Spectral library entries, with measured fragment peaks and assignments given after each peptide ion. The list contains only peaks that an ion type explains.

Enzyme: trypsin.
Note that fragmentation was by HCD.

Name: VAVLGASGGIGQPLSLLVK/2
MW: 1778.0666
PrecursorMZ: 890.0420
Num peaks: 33
129.103 43 y1-H2O
130.087 13 y1-NH3
143.118 26 a2
147.113 25 y1
171.113 100 b2
216.098 7 int. GAS
228.136 12 int. GGI
242.152 9 int. LGA
246.182 11 y2
270.182 96 b3
284.198 19 int. AVL
298.179 7 int. PLS
299.173 16 int. IGQ
341.221 21 int. AVLG
359.267 13 y3
383.271 11 b4
411.263 7 int. PLSL
440.288 6 b5
472.350 9 y4
511.328 7 b6
524.351 13 int. PLSLL
559.382 17 y5
712.405 8 b9
769.522 76 y7
825.493 6 b10
954.602 55 y9
1067.696 8 y10
1124.709 18 y11
1181.733 36 y12
1268.762 46 y13
1339.811 18 y14
1396.823 54 y15
1509.913 12 y16
Estimated probability: 99%

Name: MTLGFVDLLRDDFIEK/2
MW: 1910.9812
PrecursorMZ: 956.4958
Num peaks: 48
120.081 68 imm F
129.103 68 y1-H2O
130.087 55 y1-NH3
147.113 92 y1
171.113 7 int. LG
187.146 14 int. TL-CO
205.101 55 a2
215.086 68 b2-H2O
215.139 15 int. TL
233.096 76 b2
243.135 7 int. IE
258.146 100 y2-H2O
272.162 15 int. TLG
276.156 83 y2
318.181 11 a3
328.170 36 b3-H2O
389.242 24 y3
403.202 27 b4
419.230 10 int. TLGF
522.276 25 a5
536.311 33 y4
550.269 10 b5
631.331 10 b11(2+)
632.335 12 y10(2+)
651.334 15 y5
681.865 7 y11(2+)
755.395 12 y12(2+)
783.914 18 y13(2+)
840.458 31 y14(2+)
890.985 18 y15(2+)
922.463 18 y7
947.998 8 precursor-NH3(2+)
1035.549 21 y8
1148.633 50 y9
1245.647 8 y10-H2O
1246.646 17 y10-NH3
1261.668 16 b11
1263.663 79 y10
1362.731 61 y11
1376.700 68 b12
1509.798 25 y12
1523.759 48 b13
1549.794 10 y13-NH3
1566.825 68 y13
1608.850 37 a14
1636.852 37 b14
1679.910 23 y14
1765.900 28 b15
Estimated probability: 99%

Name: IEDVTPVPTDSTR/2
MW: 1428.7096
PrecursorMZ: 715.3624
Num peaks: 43
169.134 8 int. PV-CO
171.114 3 int. TP-CO
173.129 1 int. VT-CO
175.120 5 y1
183.113 1 int. VT-H2O
187.109 9 int. DV-CO
197.129 8 int. PV
199.109 3 int. TP
201.124 5 int. VT
215.104 5 int. DV
215.140 25 a2
227.067 2 int. ED-H2O
243.135 19 b2
245.077 6 int. ED
276.167 2 y2
280.167 1 int. VTP-H2O
298.141 7 int. DVT-H2O
298.178 2 int. VTP
316.150 10 int. DVT
326.135 3 int. EDV-H2O
338.667 5 y6(2+)
344.146 4 int. EDV
358.162 42 b3
363.200 45 y3
429.237 9 a4
436.732 2 y8(2+)
445.194 4 int. EDVT
457.232 5 b4
461.204 1 y4-NH3
478.227 10 y4
540.270 2 b5-H2O
558.284 5 b5
579.279 3 y5
658.326 2 y6-H2O
659.302 5 y6-NH3
676.328 38 y6
775.396 5 y7
854.445 3 y8-H2O
855.428 3 y8-NH3
872.450 100 y8
973.501 29 y9
1072.573 5 y10
1187.597 13 y11
Estimated probability: 99%

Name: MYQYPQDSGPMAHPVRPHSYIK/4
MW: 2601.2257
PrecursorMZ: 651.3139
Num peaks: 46
110.072 46 imm H
129.103 22 y1-H2O
130.087 17 y1-NH3
136.076 65 imm Y
147.113 26 y1
198.125 16 int. PQ-CO
209.105 6 int. AH
226.120 35 int. PQ
233.130 4 int. YP-CO
244.094 4 int. QD
260.198 10 y2
261.125 5 int. YP
264.136 30 int. YQ-CO
267.117 100 a2
292.130 42 int. YQ
295.112 30 b2
341.147 24 int. PQD
395.177 4 a3
423.171 56 b3
423.258 4 y3
428.182 5 int. PQDS
455.196 5 int. YQY
485.204 4 int. PQDSG
510.295 7 y4
511.614 12 y13(3+)
530.620 5 y14(3+)
548.819 25 y9(2+)
586.233 10 b4
617.350 16 y10(2+)
673.011 43 y18(3+)
718.385 5 y12(2+)
727.370 6 y19(3+)
744.411 9 y6
766.912 22 y13(2+)
795.426 20 y14(2+)
838.940 33 y15(2+)
887.446 8 y16-H2O(2+)
887.938 13 y16-NH3(2+)
896.456 54 y16(2+)
900.502 5 y7
951.977 22 y17-NH3(2+)
960.487 22 y17(2+)
1009.010 21 y18(2+)
1079.611 8 y9-NH3
1096.630 75 y9
1233.691 14 y10
Estimated probability: 99%

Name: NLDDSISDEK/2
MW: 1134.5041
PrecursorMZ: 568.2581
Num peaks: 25
129.103 37 y1-H2O
130.087 9 y1-NH3
147.113 21 y1
200.140 100 a2
211.109 7 b2-NH3
228.135 17 b2
258.145 22 y2-H2O
276.156 22 y2
298.140 3 int. DSI-H2O
300.085 4 int. DDS-H2O
316.152 3 int. DSI
318.095 9 int. DDS
326.136 3 b3-NH3
343.163 3 b3
391.184 10 y3
403.184 3 int. DSIS
441.165 4 b4-NH3
460.205 5 y4-H2O
478.216 32 y4
591.300 7 y5
678.334 17 y6
793.360 19 y7
890.375 6 y8-H2O
908.386 51 y8
1021.469 3 y9
Estimated probability: 99%